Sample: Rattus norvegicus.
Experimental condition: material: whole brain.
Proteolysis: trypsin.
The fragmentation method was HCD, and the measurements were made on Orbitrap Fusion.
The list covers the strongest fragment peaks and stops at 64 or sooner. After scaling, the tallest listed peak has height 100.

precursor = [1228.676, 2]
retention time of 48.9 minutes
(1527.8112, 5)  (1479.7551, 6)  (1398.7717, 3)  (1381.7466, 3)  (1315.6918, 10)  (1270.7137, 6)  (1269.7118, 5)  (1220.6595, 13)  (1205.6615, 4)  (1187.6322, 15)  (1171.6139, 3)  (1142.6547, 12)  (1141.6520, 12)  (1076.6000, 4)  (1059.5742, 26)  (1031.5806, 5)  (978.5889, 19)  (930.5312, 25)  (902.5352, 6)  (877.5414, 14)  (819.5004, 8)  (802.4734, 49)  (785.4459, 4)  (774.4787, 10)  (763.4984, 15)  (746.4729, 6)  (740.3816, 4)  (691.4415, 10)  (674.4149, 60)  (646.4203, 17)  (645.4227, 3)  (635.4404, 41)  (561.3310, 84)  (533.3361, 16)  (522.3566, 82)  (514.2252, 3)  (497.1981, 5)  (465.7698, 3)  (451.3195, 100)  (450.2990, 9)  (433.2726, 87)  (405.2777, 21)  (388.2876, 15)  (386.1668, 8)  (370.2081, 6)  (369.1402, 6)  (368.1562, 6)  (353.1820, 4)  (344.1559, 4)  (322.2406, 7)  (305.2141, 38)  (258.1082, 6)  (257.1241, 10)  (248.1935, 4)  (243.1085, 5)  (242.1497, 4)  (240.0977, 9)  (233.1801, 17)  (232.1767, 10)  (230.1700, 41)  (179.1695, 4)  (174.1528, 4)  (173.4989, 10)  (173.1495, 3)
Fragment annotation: 451.3195 = y(1), 522.3566 = y(2), 635.4404 = y(3), 763.4984 = y(4), 877.5414 = y(5), 978.5889 = y(6), 1141.6520 = y(7), 1269.7118 = y(8), 433.2726 = b(1), 561.3310 = b(2), 674.4149 = b(3), 802.4734 = b(4), 930.5312 = b(5), 1059.5742 = b(6), 1187.6322 = b(7), 1315.6918 = b(8), 746.4729 = y(4)-NH3, 785.4459 = b(4)-NH3, 405.2777 = a(1), 533.3361 = a(2), 646.4203 = a(3), 774.4787 = a(4), 902.5352 = a(5), 1031.5806 = a(6), 240.0977 = QE-H2O internal, 242.1497 = QL internal, 243.1085 = NQ internal, 257.1241 = QQ internal, 258.1082 = QE internal, 344.1559 = TNQ internal, 368.1562 = QQE-H2O internal, 370.2081 = QLQ internal, 386.1668 = QQE internal, 514.2252 = QQEQ internal, 305.2141 = cleaved tag, 1142.6547 = y(7)+i, 1270.7137 = y(8)+i
Assignment: (tmtpro)-QQLQQEQQYTNQLAK(tmtpro)
Probability correct: 99%
Other possibilities: none in contention
Chemical formula: C94[13C]14H176N26[15N]4O34 | Cleavages seen: 14 of 14 | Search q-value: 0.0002 | Protein's organism: Rattus norvegicus | Precursor neutral mass: 2455.337 Da